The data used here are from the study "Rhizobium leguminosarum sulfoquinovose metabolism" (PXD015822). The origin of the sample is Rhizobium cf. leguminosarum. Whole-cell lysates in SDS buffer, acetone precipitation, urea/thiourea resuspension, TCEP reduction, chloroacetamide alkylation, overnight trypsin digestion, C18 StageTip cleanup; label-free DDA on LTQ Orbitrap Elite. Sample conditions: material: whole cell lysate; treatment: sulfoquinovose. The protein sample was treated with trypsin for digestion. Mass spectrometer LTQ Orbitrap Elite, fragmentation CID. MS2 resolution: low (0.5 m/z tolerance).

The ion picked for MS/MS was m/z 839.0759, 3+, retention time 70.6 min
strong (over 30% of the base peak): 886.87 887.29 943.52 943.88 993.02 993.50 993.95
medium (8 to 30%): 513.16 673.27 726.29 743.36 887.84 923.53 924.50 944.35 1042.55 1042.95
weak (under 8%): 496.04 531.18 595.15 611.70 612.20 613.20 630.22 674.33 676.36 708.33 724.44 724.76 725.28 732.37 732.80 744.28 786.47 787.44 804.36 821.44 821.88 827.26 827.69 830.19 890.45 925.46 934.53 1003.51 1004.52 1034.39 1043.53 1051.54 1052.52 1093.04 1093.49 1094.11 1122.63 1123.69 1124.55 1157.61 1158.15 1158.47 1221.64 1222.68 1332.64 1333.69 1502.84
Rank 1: SNETVVLPVEN(deam)GAAVLDSDKDADR
Confidence: 0.70
Precursor neutral mass: 2514.206 Da
Explained peaks: 513.16 = b5-H2O+, 531.18 = b5+, 630.22 = b6+, 724.44 = y14++, 725.28 = b7-H2O+, 726.29 = b7-NH3+, 743.36 = b7+, 744.28 = b7+ iso1, 887.29 = y17++, 943.52 = y18++, 993.02 = y19++, 1034.39 = y9+, 1042.95 = y20++, 1051.54 = b10-NH3+, 1093.04 = y21++, 1157.61 = y22++, 1332.64 = y13+, 1333.69 = y13+ iso1